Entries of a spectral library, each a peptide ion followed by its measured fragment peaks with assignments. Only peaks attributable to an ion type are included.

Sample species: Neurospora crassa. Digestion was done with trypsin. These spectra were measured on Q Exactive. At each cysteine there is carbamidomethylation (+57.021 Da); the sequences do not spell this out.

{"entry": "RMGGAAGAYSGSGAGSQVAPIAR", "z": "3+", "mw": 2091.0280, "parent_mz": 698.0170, "peak_mz": [101.071,136.076,145.062,175.119,216.097,229.130,246.157,273.119,282.181,456.294,527.331,601.287,626.405,644.326,672.325,754.453,807.391,835.393,841.484,898.516,922.417,969.546,979.448,1026.558,1066.488,1123.485], "I": [36,75,10,40,13,10,13,9,13,95,100,37,62,33,80,31,14,45,13,64,11,9,13,23,9,10], "ion": ["Imm-Q","Imm-Y","internal-SG","y1","internal-SQ","y2-NH3","y2","internal-GSQ","internal-API","y4","y5","b7","y6","a8","b8","y7","a9","b9","y8","y9","b10","y10","b11","y11","b12","b13"]}
Estimated probability: 0.99

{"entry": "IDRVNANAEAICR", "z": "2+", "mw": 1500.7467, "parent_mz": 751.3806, "peak_mz": [102.055,112.088,175.119,201.123,229.120,318.124,368.193,385.220,431.210,519.272,628.818,637.325,719.358,742.383,742.866,833.385,904.420,983.479,1018.475,1054.531,1117.529,1139.610,1167.601], "I": [7,8,66,9,7,31,7,10,8,31,11,100,6,8,7,8,10,30,40,21,21,10,8], "ion": ["Imm-E","Imm-R-NH3","y1","a2","b2","y2-NH3","b3-NH3","b3","y3-NH3","y4","y11-NH3++","y11++","y6","precursor-H2O++","precursor-NH3++","y7","y8","b9","y9","b10","y10","a11","b11"]}
Estimated probability: 0.99

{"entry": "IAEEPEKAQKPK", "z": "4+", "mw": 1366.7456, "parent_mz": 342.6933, "peak_mz": [102.056,129.103,147.113,157.134,185.129,226.156,244.166,372.261,463.278,518.794,571.358,699.452], "I": [32,100,14,10,11,25,44,9,27,18,15,13], "ion": ["Imm-E","y1-H2O","y1","a2","b2","y2-H2O","y2","y3","y8++","y9-H2O++","y5","y6"]}
Estimated probability: 0.99